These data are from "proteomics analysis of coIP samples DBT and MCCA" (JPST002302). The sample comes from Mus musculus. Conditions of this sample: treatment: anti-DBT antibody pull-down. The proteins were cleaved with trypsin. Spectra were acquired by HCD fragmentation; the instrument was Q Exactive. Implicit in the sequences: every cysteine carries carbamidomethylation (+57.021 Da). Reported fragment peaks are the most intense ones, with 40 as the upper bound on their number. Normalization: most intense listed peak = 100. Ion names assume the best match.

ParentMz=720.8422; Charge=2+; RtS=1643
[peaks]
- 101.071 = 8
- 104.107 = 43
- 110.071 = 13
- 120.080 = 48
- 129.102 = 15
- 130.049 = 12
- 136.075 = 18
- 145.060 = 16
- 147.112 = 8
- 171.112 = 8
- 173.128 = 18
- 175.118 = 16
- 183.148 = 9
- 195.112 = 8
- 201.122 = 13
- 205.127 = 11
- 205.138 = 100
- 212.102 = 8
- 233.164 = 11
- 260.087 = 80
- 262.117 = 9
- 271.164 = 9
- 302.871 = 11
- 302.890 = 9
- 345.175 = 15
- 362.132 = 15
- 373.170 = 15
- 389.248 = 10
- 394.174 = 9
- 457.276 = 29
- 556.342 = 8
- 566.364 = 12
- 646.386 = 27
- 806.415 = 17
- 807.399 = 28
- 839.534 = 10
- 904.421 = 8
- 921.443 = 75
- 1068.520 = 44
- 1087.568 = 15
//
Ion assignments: immonium F (120.080), b2 (145.060), int(SL-28) (173.128), y1 (175.118), int(SL) (201.122), b3 (260.087), a4 (345.175), b4 (373.170), y3 (389.248), y6 (646.386), y7 (806.415), y8-17 (904.421), y8 (921.443)
Rank 1: SGDLFN(+0.98)CGSLTIR - high, 99%
Error: -1.1 ppm; Cleavages seen: 8 of 12; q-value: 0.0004; Taxon: Mus musculus; Neutral mass: 1439.670 Da